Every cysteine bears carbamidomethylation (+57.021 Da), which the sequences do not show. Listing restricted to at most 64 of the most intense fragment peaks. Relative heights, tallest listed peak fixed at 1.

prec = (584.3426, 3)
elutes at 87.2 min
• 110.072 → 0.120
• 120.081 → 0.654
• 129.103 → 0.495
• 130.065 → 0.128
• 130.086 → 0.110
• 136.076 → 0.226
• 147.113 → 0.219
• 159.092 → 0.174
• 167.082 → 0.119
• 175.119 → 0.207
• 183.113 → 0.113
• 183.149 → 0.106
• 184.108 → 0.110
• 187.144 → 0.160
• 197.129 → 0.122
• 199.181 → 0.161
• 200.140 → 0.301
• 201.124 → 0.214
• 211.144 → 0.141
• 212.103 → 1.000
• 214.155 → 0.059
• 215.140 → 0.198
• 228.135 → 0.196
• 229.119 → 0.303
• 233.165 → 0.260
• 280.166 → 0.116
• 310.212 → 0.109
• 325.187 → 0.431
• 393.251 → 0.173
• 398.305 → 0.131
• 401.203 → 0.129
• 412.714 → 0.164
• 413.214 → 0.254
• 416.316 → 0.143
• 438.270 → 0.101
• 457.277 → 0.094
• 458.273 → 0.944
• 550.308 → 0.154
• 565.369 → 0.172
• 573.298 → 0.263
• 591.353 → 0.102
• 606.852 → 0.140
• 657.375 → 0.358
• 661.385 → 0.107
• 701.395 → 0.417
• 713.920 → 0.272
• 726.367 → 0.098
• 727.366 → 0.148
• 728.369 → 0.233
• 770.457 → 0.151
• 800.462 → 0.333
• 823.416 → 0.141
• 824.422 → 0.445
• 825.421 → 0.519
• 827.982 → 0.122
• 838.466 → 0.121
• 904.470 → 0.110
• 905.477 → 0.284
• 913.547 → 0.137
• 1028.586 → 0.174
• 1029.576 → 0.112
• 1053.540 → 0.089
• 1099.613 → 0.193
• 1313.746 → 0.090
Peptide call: PNIITLADIVKDPVSR
Chance of being right: 99%
Modifications: none
Error: +4.0 ppm
Share of listed intensity explained: 50%
Backbone bonds with an ion: 11 of 15
Neutral mass: 1750.006 Da
Residues the ladder does not order: P1-N2, A7-D8, P13-S15
Fragment assignments:
175.119	y1
184.108	a2
187.144	IT-CO internal
197.129	PV internal
200.140	NI-CO internal
201.124	DI-CO internal
212.103	b2
215.140	IT internal
228.135	NI internal
229.119	DI internal
325.187	b3
401.203	TLAD internal
438.270	b4
457.277	y8 2+
458.273	y4
550.308	y10 2+
573.298	y5
606.852	y11 2+
657.375	y12 2+
701.395	y6
713.920	y13 2+
770.457	y14 2+
800.462	y7
838.466	b8
913.547	y8
1099.613	y10
1313.746	y12

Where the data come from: Sampled organism(s): Homo sapiens. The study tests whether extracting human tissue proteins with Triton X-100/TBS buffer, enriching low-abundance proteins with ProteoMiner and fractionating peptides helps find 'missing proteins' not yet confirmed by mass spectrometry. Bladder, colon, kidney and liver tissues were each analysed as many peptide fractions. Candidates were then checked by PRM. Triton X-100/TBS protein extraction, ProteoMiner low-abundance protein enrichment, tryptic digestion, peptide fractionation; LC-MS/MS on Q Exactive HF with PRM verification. Sample details: material: kidney tissue; method: LC-MS/MS, Q Exactive HF. The experiment used HCD for fragmentation.